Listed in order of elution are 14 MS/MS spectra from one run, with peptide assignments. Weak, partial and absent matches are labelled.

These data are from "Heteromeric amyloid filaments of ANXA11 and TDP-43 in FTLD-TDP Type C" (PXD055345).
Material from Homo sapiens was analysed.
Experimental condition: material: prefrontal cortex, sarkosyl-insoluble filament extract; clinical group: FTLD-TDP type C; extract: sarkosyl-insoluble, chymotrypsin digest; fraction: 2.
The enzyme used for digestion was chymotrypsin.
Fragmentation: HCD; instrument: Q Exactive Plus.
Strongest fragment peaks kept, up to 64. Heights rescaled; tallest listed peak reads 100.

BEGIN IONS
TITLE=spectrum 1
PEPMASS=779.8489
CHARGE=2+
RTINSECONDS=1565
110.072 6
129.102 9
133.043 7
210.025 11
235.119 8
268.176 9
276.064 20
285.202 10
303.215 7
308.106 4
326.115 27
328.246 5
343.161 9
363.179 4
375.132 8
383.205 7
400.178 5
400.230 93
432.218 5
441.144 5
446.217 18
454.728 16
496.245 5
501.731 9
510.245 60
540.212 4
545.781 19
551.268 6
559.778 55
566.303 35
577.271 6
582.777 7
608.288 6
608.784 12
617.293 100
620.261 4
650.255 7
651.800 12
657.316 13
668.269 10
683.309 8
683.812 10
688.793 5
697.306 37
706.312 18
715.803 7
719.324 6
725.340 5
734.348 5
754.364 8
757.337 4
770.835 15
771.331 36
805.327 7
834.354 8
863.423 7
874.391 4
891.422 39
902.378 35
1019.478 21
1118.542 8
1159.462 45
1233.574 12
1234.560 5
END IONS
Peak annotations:
mz,ion
326.115,y2
441.144,y3
540.212,y4
668.269,y5
805.327,y6
902.378,y7
1159.462,y9
715.803,y11^2
285.202,b2
400.230,b3
657.316,b5
754.364,b6
891.422,b7
446.217,b7^2
1019.478,b8
510.245,b8^2
1118.542,b9
559.778,b9^2
1233.574,b10
617.293,b10^2
697.306,b11^2
308.106,y2-H2O
650.255,y5-H2O
268.176,b2-NH3
383.205,b3-NH3
874.391,b7-NH3
501.731,b8-NH3^2
551.268,b9-NH3^2
608.288,b10-H2O^2
608.784,b10-NH3^2
688.793,b11-NH3^2
863.423,a7
770.835,prec-H2O^2
771.331,prec-NH3^2
235.119,internal PH
276.064,internal DC(+57.02)
343.161,internal QVD
363.179,internal PHQ
375.132,internal VDC(+57.02)
577.271,internal PHQVD
620.261,internal PC(+57.02)PHQ
719.324,internal PC(+57.02)PHQV
110.072,imm. H
133.043,imm. C(cam)
Leading candidate: KRDPC(+57.02)PHQVDC(+57.02)F (confidence 0.99)

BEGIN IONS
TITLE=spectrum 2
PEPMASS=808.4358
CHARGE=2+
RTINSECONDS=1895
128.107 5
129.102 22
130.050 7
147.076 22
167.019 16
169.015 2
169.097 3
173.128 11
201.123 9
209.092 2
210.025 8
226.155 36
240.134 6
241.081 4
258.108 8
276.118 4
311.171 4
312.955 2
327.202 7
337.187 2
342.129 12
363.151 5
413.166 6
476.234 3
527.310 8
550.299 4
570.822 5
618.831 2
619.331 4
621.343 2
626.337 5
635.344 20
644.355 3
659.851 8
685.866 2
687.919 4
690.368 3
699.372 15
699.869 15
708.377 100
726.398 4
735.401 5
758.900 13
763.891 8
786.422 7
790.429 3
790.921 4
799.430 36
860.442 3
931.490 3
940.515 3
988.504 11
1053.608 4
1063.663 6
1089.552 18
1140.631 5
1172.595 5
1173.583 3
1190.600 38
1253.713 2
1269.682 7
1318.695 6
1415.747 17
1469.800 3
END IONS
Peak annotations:
mz,ion
147.076,y1
276.118,y2
363.151,y3
476.234,y4
860.442,y7
931.490,y8
988.504,y9
1089.552,y10
1190.600,y11
1318.695,y12
659.851,y12^2
1415.747,y13
708.377,y13^2
758.900,y14^2
201.123,b2
1140.631,b11
570.822,b11^2
1253.713,b12
1469.800,b14
735.401,b14^2
130.050,y1-NH3
258.108,y2-H2O
1172.595,y11-H2O
1173.583,y11-NH3
699.372,y13-H2O^2
699.869,y13-NH3^2
726.398,b14-H2O^2
173.128,a2
799.430,prec-H2O^2
226.155,internal PK
327.202,internal TPK
Leading candidate: VTPKTTGARVELSEQ (confidence 0.99)

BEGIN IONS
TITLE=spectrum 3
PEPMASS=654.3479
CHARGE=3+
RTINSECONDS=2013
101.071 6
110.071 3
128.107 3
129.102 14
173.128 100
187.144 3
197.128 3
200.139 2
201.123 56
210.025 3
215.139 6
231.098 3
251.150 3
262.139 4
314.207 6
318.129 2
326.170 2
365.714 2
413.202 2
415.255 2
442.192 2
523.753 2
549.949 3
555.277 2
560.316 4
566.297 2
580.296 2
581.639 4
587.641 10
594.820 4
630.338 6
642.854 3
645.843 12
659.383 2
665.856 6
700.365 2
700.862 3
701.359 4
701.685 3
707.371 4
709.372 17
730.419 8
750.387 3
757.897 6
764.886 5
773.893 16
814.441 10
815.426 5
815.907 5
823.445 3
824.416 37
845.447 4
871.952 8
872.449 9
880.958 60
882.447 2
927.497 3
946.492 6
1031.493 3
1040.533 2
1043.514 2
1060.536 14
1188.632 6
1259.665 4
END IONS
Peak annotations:
mz,ion
262.139,y2
560.316,y5
659.383,y6
730.419,y7
365.714,y7^2
845.447,y8
946.492,y9
1060.536,y10
1188.632,y11
594.820,y11^2
1259.665,y12
630.338,y12^2
665.856,y13^2
709.372,y14^2
773.893,y15^2
824.416,y16^2
549.949,y16^3
880.958,y17^2
587.641,y17^3
201.123,b2
314.207,b3
415.255,b4
701.359,b14^2
1043.514,y10-NH3
700.365,y14-H2O^2
700.862,y14-NH3^2
764.886,y15-H2O^2
815.907,y16-NH3^2
871.952,y17-H2O^2
872.449,y17-NH3^2
173.128,a2
187.144,internal LT-CO
197.128,internal LT-H2O
200.139,internal AK
215.139,internal LT
231.098,internal TE
318.129,internal TES
Leading candidate: TVLTESAAKNTDAVRAAKD (confidence 0.99)

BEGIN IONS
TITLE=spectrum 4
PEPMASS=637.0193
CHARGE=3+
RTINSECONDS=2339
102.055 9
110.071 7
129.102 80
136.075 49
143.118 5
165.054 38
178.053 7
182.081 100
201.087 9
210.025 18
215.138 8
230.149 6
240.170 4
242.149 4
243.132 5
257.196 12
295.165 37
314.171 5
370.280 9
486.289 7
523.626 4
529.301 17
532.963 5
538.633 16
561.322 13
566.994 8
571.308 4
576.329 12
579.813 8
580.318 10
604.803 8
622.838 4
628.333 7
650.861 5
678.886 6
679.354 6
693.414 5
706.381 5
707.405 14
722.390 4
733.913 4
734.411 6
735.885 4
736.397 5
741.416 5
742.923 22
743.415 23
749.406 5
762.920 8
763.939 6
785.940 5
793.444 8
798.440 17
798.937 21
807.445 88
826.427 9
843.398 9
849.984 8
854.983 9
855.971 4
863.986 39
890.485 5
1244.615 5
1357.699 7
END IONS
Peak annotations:
mz,ion
182.081,y1
295.165,y2
826.427,y15^2
257.196,b2
129.102,b2^2
370.280,b3
650.861,b12^2
707.405,b13^2
742.923,b14^2
807.445,b15^2
863.986,b16^2
240.170,b2-NH3
733.913,b14-H2O^2
734.411,b14-NH3^2
798.440,b15-H2O^2
798.937,b15-NH3^2
854.983,b16-H2O^2
201.087,internal AE
215.138,internal EL-CO
230.149,internal TK
242.149,internal GLA
243.132,internal EL
314.171,internal LAE
102.055,imm. E
136.075,imm. Y
Leading candidate: KKIGSKENTKEGLAELY isolated at M+1 (confidence 0.99)

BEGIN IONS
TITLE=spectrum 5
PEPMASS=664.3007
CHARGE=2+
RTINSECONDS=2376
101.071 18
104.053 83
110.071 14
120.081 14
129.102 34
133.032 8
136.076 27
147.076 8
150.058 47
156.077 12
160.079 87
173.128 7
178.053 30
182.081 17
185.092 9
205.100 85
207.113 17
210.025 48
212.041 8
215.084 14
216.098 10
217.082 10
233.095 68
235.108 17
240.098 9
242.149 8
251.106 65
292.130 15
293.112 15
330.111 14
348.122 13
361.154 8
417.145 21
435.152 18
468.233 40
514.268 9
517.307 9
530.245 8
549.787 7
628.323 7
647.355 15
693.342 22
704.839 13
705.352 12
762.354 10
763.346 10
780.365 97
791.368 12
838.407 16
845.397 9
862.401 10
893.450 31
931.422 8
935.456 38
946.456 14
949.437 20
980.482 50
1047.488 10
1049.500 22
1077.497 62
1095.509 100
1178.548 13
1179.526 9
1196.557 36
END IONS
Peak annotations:
mz,ion
150.058,y1
251.106,y2
780.365,y7
893.450,y8
980.482,y9
1095.509,y10
1196.557,y11
233.095,b2
348.122,b3
435.152,b4
791.368,b7
862.401,b8
949.437,b9
1077.497,b10
1178.548,b11
361.154,y3-H2O
762.354,y7-H2O
763.346,y7-NH3
1179.526,y11-NH3
215.084,b2-H2O
330.111,b3-H2O
417.145,b4-H2O
931.422,b9-H2O
530.245,b10-H2O^2
205.100,a2
1049.500,a10
216.098,internal SQ
217.082,internal TD
101.071,imm. Q
104.053,imm. M
Leading candidate: MTDSISRASQTM (confidence 0.99)

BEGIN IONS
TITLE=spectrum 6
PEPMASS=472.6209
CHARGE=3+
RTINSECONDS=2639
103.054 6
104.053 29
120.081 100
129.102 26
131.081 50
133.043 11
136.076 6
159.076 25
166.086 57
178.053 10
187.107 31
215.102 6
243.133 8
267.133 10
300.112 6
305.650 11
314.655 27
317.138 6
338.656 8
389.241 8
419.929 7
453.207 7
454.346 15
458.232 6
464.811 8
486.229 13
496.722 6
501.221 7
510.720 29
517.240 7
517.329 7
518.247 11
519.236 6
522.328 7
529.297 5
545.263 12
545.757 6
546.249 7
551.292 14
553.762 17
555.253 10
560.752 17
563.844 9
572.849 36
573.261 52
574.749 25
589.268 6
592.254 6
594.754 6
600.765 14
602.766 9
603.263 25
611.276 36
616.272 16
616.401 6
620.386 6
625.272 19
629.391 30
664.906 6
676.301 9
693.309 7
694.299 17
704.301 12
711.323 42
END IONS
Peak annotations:
mz,ion
389.241,y3
517.329,y4
616.401,y5
464.811,y8^2
522.328,y9^2
572.849,y10^2
629.391,y11^2
419.929,y11^3
664.906,y12^2
159.076,b2
243.133,y2-H2O
563.844,y10-H2O^2
620.386,y11-H2O^2
131.081,a2
Leading candidate: SALTDKAIVKKEL (confidence 0.99)

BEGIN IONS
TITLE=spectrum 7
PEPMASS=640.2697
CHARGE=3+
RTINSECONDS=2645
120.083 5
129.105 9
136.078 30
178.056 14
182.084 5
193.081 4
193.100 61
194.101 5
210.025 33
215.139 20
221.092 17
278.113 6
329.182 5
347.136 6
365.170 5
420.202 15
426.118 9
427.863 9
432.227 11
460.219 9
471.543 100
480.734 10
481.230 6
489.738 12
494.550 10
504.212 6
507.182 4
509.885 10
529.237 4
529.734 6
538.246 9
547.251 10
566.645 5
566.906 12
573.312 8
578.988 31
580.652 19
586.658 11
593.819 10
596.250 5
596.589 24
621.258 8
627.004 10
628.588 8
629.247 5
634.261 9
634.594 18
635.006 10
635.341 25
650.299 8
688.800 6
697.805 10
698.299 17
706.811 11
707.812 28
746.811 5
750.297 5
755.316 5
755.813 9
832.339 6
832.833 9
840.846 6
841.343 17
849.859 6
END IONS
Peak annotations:
mz,ion
420.202,y4
489.738,y8^2
547.251,y9^2
706.811,y12^2
849.859,y15^2
566.906,y15^3
621.258,y16^3
221.092,b2
278.113,b3
507.182,b5
750.297,b13^2
480.734,y8-H2O^2
481.230,y8-NH3^2
538.246,y9-H2O^2
596.250,y10-NH3^2
697.805,y12-H2O^2
698.299,y12-NH3^2
755.316,y13-H2O^2
755.813,y13-NH3^2
840.846,y15-H2O^2
841.343,y15-NH3^2
634.261,prec-H2O^3
634.594,prec-NH3^3
Leading candidate: GYGNDGFDDRMRDGRGM (confidence 0.90)

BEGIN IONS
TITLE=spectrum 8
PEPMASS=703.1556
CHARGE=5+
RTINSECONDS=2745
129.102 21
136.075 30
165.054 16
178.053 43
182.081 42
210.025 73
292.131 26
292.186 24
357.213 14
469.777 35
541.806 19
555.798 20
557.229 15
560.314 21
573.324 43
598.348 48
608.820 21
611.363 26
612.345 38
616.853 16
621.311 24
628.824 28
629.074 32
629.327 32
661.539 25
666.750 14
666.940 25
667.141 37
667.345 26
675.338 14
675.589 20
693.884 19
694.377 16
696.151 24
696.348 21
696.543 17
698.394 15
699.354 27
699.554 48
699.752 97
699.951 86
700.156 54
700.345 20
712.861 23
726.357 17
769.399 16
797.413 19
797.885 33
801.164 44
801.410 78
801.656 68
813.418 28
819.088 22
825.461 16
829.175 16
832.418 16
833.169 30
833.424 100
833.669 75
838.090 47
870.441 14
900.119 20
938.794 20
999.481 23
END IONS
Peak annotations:
mz,ion
182.081,y1
819.088,y21^3
838.090,y22^3
900.119,y24^3
611.363,b7
698.394,b8
813.418,b9
870.441,b10
999.481,b11
292.131,y2-H2O
699.354,prec-H2O^5
699.554,prec-NH3^5
136.075,imm. Y
699.752,prec-NH3^5 M+1
699.951,prec-NH3^5 M+2
700.156,prec-NH3^5 M+3
Leading candidate: AGVRGGLSDGEGPPGGRGEAQRRKEREELAQQY isolated at M+1 (confidence 0.55) or none of these (confidence 0.45)

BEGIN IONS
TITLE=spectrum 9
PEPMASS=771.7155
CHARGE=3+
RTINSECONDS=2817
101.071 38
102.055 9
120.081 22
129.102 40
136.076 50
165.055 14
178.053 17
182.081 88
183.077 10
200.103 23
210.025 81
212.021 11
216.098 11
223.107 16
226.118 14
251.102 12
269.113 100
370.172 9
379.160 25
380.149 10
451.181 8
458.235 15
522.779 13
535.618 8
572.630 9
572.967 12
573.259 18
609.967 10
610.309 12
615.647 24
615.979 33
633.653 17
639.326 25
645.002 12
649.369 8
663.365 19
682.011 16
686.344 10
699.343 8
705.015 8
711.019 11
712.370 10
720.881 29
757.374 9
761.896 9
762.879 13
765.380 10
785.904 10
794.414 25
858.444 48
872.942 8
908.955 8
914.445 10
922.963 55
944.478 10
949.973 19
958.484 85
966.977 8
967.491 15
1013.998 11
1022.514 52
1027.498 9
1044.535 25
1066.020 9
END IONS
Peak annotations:
mz,ion
182.081,y1
269.113,y2
458.235,b5
573.259,b6
686.344,b7
663.365,b13^2
720.881,b14^2
794.414,b15^2
858.444,b16^2
922.963,b17^2
958.484,b18^2
1022.514,b19^2
1066.020,b20^2
251.102,y2-H2O
379.160,y3-H2O
380.149,y3-NH3
451.181,y4-NH3
370.172,b4-NH3
712.370,b14-NH3^2
785.904,b15-NH3^2
914.445,b17-NH3^2
949.973,b18-NH3^2
1013.998,b19-NH3^2
765.380,prec-H2O^3
200.103,internal AQ
216.098,internal QS
101.071,imm. Q
102.055,imm. E
120.081,imm. F
136.076,imm. Y
Leading candidate: SGNKADLANKRAVDFQEAQSY isolated at M+1 (confidence 0.99)

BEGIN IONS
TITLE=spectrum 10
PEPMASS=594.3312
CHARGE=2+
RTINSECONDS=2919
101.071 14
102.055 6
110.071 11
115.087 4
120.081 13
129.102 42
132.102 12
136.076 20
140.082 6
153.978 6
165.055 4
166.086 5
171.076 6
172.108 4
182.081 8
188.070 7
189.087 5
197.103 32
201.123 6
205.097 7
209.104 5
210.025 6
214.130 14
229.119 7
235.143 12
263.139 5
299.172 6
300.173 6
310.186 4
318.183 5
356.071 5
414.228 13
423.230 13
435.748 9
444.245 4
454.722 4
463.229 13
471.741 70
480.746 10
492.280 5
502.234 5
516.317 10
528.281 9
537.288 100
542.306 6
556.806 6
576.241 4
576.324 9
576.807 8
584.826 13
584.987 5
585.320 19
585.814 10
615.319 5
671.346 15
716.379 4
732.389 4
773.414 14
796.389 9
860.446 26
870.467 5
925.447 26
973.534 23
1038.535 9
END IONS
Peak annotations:
mz,ion
132.102,y1
516.317,y4
773.414,y7
860.446,y8
973.534,y9
214.130,b2
542.306,b6
671.346,b7
414.228,b8^2
471.741,b9^2
528.281,b10^2
556.806,y10-NH3^2
197.103,b2-NH3
310.186,b3-NH3
263.139,b6-NH3^2
925.447,b9-NH3
463.229,b9-NH3^2
1038.535,b10-NH3
584.826,prec-H2O^2
585.320,prec-NH3^2
201.123,internal LS
229.119,internal DL
102.055,imm. E
Leading candidate: GRLSGAERDLL isolated at M+1 (confidence 0.99)

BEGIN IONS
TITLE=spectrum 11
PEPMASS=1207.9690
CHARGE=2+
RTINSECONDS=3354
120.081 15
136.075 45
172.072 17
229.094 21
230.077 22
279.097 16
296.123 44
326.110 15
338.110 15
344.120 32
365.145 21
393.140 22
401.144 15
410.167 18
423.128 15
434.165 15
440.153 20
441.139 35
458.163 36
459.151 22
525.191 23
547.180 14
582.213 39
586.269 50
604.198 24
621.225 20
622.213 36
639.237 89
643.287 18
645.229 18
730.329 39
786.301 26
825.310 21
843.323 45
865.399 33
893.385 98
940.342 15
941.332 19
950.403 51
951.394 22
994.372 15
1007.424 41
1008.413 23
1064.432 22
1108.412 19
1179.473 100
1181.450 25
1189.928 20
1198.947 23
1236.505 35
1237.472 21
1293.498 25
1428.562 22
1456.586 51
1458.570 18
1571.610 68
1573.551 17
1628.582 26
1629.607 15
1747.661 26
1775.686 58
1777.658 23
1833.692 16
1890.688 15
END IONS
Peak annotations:
mz,ion
296.123,y2
410.167,y4
525.191,y5
582.213,y6
639.237,y7
786.301,y8
843.323,y9
172.072,b3
229.094,b4
586.269,b8
643.287,b9
730.329,b10
893.385,b11
950.403,b12
1007.424,b13
1064.432,b14
1179.473,b15
1236.505,b16
1293.498,b17
1456.586,b18
1571.610,b19
1775.686,b21
279.097,y2-NH3
393.140,y4-NH3
621.225,y7-H2O
622.213,y7-NH3
825.310,y9-H2O
940.342,y10-H2O
941.332,y10-NH3
994.372,b24-NH3^2
1108.412,b27-NH3^2
1198.947,prec-NH3^2
230.077,internal GGD
344.120,internal DGGN
365.145,internal GSYG
120.081,imm. F
136.075,imm. Y
Leading candidate: GGGGGGSRGSYGGGDGGYN(+0.98)GFGGDGGNY isolated at M+1 (confidence 0.90)

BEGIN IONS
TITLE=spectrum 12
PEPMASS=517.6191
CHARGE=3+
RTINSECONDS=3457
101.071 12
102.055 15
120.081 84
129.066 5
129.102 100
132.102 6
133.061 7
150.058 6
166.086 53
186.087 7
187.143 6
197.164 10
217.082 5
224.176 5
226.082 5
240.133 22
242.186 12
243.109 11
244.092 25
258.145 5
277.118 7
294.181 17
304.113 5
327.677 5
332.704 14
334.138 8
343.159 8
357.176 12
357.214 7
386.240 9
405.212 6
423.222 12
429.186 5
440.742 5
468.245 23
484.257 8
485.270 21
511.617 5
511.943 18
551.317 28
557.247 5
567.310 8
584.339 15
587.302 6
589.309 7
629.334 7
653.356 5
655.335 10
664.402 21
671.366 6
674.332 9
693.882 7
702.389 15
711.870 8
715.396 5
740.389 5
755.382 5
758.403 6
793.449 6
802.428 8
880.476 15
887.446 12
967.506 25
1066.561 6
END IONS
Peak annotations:
mz,ion
166.086,y1
294.181,y2
423.222,y3
551.317,y4
664.402,y5
332.704,y5^2
793.449,y6
880.476,y7
440.742,y7^2
967.506,y8
484.257,y8^2
655.335,y11^2
711.870,y12^2
242.186,b2
357.214,b3
485.270,b4
584.339,b5
671.366,b6
758.403,b7
887.446,b8
629.334,b11^2
405.212,y3-H2O
589.309,y10-NH3^2
224.176,b2-H2O
468.245,b4-NH3
567.310,b5-NH3
653.356,b6-H2O
327.677,b6-NH3^2
740.389,b7-H2O
511.617,prec-H2O^3
511.943,prec-NH3^3
217.082,internal SE
240.133,internal KE-H2O
244.092,internal DQ
258.145,internal KE
304.113,internal SSE
343.159,internal DQV
357.176,internal LDQ
386.240,internal KEK
101.071,imm. Q
102.055,imm. E
120.081,imm. F
Leading candidate: KLDQVSSEIKEKF (confidence 0.99)

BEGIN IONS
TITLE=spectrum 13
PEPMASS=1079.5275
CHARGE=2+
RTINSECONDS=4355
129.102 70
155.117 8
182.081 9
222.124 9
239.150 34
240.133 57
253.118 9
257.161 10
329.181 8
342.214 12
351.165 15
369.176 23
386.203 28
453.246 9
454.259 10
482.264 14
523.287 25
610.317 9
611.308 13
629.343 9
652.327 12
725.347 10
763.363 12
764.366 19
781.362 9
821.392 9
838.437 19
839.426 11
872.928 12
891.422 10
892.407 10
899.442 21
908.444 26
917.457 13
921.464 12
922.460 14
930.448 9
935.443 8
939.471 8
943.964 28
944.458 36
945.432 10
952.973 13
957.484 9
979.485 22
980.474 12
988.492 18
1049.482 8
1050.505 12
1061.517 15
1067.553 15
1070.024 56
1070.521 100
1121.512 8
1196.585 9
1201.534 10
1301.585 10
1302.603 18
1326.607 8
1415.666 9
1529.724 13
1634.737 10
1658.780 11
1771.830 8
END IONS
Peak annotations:
mz,ion
182.081,y1
253.118,y2
523.287,y5
652.327,y6
781.362,y7
1201.534,y10
1302.603,y11
1415.666,y12
1529.724,y13
1658.780,y14
1771.830,y15
257.161,b2
386.203,b3
1634.737,b13
917.457,b15^2
952.973,b16^2
988.492,b17^2
763.363,y7-H2O
239.150,b2-H2O
240.133,b2-NH3
369.176,b3-NH3
482.264,b4-NH3
610.317,b5-H2O
611.308,b5-NH3
725.347,b6-NH3
838.437,b7-NH3
939.471,b8-NH3
1067.553,b9-H2O
1196.585,b10-NH3
872.928,b14-H2O^2
908.444,b15-H2O^2
943.964,b16-H2O^2
944.458,b16-NH3^2
979.485,b17-H2O^2
1070.024,prec-H2O^2
1070.521,prec-NH3^2
329.181,internal NLT
342.214,internal KAAA
764.366,y7-H2O M+1
Leading candidate: QKEIENLTQ(+0.98)QYEEKAAAY isolated at M+1 (confidence 0.45) or QKEIENLTQQ(+0.98)YEEKAAAY isolated at M+1 (confidence 0.35) or QKEIEN(+0.98)LTQQYEEKAAAY isolated at M+1 (confidence 0.10)

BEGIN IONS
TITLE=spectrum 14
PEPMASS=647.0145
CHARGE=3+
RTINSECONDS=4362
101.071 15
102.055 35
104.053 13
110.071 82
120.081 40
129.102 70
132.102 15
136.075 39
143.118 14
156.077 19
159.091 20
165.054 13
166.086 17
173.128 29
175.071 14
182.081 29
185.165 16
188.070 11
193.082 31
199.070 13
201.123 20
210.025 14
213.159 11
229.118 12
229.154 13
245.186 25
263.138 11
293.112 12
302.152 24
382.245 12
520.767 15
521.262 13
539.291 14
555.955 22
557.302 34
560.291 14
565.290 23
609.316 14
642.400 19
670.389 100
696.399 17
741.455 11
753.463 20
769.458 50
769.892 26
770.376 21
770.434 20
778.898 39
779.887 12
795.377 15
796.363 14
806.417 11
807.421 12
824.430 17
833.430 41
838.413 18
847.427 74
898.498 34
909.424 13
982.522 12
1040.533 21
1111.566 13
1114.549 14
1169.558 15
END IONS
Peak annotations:
mz,ion
132.102,y1
245.186,y2
382.245,y3
696.399,y6
1040.533,y9
520.767,y9^2
557.302,b5
670.389,b6
769.458,b7
898.498,b8
778.898,b14^2
847.427,b15^2
539.291,b5-H2O
769.892,b14-H2O^2
770.376,b14-NH3^2
838.413,b15-H2O^2
102.055,a1
173.128,internal LS-CO
185.165,internal IV-CO
201.123,internal LS
213.159,internal IV
229.118,internal VE
101.071,imm. Q
110.071,imm. H
Leading candidate: ERALSIVESEQDKAHIL isolated at M+1 (confidence 0.99)